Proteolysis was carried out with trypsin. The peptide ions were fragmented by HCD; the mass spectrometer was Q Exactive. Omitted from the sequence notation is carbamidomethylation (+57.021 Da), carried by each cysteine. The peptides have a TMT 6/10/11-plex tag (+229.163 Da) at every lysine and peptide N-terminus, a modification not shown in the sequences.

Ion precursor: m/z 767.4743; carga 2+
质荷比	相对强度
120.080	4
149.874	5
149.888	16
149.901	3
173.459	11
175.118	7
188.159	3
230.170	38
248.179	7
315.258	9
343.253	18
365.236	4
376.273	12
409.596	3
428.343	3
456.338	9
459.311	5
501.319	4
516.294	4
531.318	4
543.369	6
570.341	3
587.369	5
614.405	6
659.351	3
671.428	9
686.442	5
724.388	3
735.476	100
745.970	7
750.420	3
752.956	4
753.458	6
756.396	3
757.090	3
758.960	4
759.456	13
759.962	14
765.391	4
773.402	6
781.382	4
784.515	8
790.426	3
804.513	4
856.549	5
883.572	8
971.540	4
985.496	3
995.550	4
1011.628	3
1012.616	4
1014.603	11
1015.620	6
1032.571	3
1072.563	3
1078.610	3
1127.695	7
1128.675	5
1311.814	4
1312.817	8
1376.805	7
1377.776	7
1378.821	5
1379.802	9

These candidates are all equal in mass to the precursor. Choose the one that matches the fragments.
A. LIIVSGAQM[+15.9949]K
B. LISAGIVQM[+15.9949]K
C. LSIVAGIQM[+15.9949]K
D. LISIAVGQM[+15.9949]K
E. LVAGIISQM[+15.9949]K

B

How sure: confident
Assignments:
  376.273 y1 +K
  1078.610 y8
  343.253 b1 +L
  456.338 b2 +I
  543.369 b3 +S
  614.405 b4 +A
  671.428 b5 +G
  784.515 b6 +I
  883.572 b7 +V
  1011.628 b8 +Q
  459.311 y2-CH4SO
  587.369 y3-CH4SO
  686.442 y4-CH4SO
  856.549 y6-CH4SO
  1127.695 y9-CH4SO
  315.258 a1
  428.343 a2
  735.476 precursor-CH4SO 2+
  758.960 precursor-NH3 2+
  230.170 cleaved tag